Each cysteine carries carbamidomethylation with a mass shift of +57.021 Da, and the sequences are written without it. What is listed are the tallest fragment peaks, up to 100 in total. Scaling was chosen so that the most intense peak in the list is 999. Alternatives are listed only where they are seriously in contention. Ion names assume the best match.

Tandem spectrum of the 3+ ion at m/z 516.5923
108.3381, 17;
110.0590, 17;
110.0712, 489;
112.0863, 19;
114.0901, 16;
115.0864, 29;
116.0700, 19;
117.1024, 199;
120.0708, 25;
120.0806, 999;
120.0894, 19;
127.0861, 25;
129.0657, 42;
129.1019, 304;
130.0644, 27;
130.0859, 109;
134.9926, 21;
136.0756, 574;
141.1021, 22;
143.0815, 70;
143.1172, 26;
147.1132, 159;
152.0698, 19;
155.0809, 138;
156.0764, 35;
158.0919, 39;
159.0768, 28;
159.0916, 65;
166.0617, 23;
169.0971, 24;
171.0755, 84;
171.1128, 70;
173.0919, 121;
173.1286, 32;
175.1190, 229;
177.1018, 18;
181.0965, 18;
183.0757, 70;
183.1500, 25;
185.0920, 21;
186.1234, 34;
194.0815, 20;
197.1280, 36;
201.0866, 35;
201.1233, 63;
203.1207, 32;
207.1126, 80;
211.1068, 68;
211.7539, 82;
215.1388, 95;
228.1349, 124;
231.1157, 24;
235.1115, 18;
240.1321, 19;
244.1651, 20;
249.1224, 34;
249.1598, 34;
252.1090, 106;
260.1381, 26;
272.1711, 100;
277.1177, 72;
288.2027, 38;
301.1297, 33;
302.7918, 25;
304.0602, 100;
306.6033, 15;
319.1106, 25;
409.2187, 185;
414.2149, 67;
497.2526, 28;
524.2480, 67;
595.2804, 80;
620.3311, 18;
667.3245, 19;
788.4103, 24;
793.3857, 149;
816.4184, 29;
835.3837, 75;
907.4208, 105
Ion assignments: 110.0712 -> immonium H, 112.0863 -> immonium R-NH3, 120.0806 -> immonium F, 136.0756 -> immonium Y, 155.0809 -> int TA-H2O, 158.0919 -> y1-NH3+, 173.0919 -> int TA, 175.1190 -> y1+, 211.1068 -> b2-NH3+, 228.1349 -> b2+, 252.1090 -> int HN, 301.1297 -> int YH, 409.2187 -> y3+, 414.2149 -> int IYH, 524.2480 -> y4+, 595.2804 -> y5+, 793.3857 -> y7+, 907.4208 -> y8+
Top hit: VQIYHNPTAN(deam)SFR (0.99)
Calculated mass: 1546.7528 Da; Explained intensity: 55%; Cleavages seen: 7 of 12; Protein: Vasodilator-stimulated phosphoprotein (VASP, P50552); Taxon: Homo sapiens; Neutral mass: 1546.755 Da; Residues the ladder does not order: V1-Q2, I3-H5, P7-T8, S11-F12

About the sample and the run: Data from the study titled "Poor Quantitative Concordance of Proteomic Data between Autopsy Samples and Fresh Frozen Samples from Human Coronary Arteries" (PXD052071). Organism(s): Homo sapiens. Recorded for this sample: material: left anterior descending coronary artery, proximal segment. Digestion: trypsin. Spectra were acquired by HCD fragmentation; the instrument was Q Exactive HF.